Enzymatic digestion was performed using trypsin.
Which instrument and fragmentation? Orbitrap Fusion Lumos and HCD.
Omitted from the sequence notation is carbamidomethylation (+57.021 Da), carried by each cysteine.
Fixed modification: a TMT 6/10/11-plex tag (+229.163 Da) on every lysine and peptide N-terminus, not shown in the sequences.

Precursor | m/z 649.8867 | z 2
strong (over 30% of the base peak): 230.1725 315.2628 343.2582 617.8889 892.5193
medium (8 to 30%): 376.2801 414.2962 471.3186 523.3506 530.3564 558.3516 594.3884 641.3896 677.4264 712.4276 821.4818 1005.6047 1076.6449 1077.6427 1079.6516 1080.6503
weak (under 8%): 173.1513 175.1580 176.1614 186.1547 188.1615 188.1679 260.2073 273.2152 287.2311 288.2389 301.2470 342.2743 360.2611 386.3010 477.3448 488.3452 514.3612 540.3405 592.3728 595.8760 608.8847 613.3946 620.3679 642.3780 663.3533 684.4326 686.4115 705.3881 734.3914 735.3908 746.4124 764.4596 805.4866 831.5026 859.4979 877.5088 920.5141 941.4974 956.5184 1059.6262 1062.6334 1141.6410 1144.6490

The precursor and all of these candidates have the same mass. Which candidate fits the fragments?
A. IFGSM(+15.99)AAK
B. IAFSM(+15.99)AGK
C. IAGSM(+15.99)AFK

C fits best. Compare the matched b and y ions: 3 for A, 4 for B and 9 for C.

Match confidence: secure, 99%
Explained peaks: 230.1725 tag ion; 315.2628 a1; 343.2582 b1; 376.2801 y1; 386.3010 a2; 414.2962 b2; 471.3186 b3; 523.3506 y2; 530.3564 a4; 540.3405 b4-H2O; 558.3516 b4; 594.3884 y3; 617.8889 prec-CH4SO^2+; 641.3896 b5-CH4SO; 677.4264 y4-CH4SO; 705.3881 b5; 712.4276 b6-CH4SO; 764.4596 y5-CH4SO; 821.4818 y6-CH4SO; 859.4979 b7-CH4SO; 892.5193 y7-CH4SO; 956.5184 y7